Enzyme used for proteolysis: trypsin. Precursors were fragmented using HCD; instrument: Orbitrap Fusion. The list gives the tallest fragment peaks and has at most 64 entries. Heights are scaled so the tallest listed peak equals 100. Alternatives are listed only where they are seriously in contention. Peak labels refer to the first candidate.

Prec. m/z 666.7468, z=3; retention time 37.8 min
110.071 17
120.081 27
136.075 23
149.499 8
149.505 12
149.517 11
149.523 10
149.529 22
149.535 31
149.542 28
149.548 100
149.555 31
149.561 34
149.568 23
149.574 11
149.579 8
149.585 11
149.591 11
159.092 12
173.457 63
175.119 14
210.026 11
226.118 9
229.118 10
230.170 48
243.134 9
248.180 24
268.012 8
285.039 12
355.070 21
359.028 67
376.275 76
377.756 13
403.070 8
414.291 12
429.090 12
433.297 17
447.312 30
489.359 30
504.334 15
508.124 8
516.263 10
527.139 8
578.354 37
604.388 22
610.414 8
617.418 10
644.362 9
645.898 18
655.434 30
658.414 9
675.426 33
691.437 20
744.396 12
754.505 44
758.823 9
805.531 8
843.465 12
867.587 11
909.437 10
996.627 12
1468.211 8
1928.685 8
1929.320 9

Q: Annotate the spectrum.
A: 376.275 = y1 | 489.359 = y2 | 604.388 = y3 | 675.426 = y4 | 414.291 = b2 | 655.434 = b4 | 754.505 = b5 | 867.587 = b6 | 996.627 = b7 | 230.170 = tag ion

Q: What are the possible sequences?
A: (+229.16)-ALIQVLELDVADIK(+229.16) (prob. 99%)